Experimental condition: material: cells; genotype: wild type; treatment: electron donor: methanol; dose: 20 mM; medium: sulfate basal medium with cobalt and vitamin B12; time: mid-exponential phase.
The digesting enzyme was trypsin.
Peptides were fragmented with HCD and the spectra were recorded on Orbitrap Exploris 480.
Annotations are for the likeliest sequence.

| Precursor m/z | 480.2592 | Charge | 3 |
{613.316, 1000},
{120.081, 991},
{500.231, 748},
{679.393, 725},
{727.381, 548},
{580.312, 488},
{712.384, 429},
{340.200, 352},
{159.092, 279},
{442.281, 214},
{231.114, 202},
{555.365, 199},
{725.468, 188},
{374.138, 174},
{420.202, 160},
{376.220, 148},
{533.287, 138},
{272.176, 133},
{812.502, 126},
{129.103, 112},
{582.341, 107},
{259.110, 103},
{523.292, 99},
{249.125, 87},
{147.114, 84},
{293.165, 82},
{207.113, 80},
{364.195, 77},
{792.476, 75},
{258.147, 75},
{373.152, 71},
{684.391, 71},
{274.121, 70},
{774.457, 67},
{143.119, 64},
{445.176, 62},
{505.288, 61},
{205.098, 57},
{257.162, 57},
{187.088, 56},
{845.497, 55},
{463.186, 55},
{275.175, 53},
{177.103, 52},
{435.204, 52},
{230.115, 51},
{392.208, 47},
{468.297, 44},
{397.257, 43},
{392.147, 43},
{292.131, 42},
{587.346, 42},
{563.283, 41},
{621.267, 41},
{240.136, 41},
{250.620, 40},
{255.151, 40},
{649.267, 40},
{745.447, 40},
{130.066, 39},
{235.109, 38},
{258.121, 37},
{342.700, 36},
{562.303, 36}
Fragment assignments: 147.11 = y1 +K, 275.18 = y2 +Q, 376.22 = y3 +T, 523.29 = y4 +F, 580.31 = y5 +G, 727.38 = y6 +F, 364.20 = y6(2+), 500.23 = b4, 250.62 = b4(2+), 613.32 = b5 +I, 712.38 = b6 +V, 129.10 = y1-18, 257.16 = y2-18, 258.15 = y2-17, 562.30 = y5-18, 563.28 = y5-17, 684.39 = a6, 177.10 = int. FG-28, 205.10 = int. FG, 230.12 = int. TQ, 231.11 = int. FT-18, 249.13 = int. FT, 120.08 = imm. F
Hits:
  MRPDIVFGFTQK [firm, 99%]
Mods: none
Calculated mass: 1437.7439 Da
Precursor error: +8.3 ppm
Explained intensity: 56%
Bonds covered: 8 of 11
Neutral mass: 1437.756 Da
Probably mixed in: EFDAWIPNAHIK (3+), giving 392.15 = b3, 397.26 = y3, 463.19 = b4, 468.30 = y4, 582.34 = y5, 649.27 = b5, 679.39 = y6, 792.48 = y7